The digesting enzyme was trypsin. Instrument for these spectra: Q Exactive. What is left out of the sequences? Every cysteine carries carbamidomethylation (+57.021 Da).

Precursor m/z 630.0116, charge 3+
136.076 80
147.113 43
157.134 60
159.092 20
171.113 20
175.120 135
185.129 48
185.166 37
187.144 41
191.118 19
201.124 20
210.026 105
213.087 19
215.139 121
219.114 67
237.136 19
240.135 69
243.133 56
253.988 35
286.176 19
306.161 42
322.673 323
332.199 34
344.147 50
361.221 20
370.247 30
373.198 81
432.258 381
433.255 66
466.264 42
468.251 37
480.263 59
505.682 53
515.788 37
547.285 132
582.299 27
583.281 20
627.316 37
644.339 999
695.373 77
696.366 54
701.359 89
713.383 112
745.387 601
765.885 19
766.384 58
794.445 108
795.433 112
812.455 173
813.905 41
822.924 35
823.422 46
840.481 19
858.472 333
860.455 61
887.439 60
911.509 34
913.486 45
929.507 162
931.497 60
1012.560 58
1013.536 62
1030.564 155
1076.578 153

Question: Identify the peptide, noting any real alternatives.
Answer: QKIDDLVFAITPDASVR
How sure: very high, 99%

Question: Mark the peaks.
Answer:
  175.120 y1
  361.221 y3
  432.258 y4
  547.285 y5
  644.339 y6
  322.673 y6++
  745.387 y7
  373.198 y7++
  858.472 y8
  929.507 y9
  1076.578 y10
  370.247 b3
  713.383 b6
  812.455 b7
  480.263 b8++
  1030.564 b9
  515.788 b9++
  627.316 y6-NH3
  240.135 b2-NH3
  468.251 b4-NH3
  583.281 b5-NH3
  695.373 b6-H2O
  794.445 b7-H2O
  795.433 b7-NH3
  1012.560 b9-H2O
  1013.536 b9-NH3
  157.134 AI-CO internal
  185.129 AI internal
  187.144 IT-CO internal
  191.118 FA-CO internal
  213.087 PD internal
  215.139 IT internal
  219.114 FA internal
  286.176 AIT internal
  332.199 FAI internal
  344.147 IDD internal

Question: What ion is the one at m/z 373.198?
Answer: That peak, m/z 373.198, is y7++: the last 7 residues (TPDASVR), charge 2+.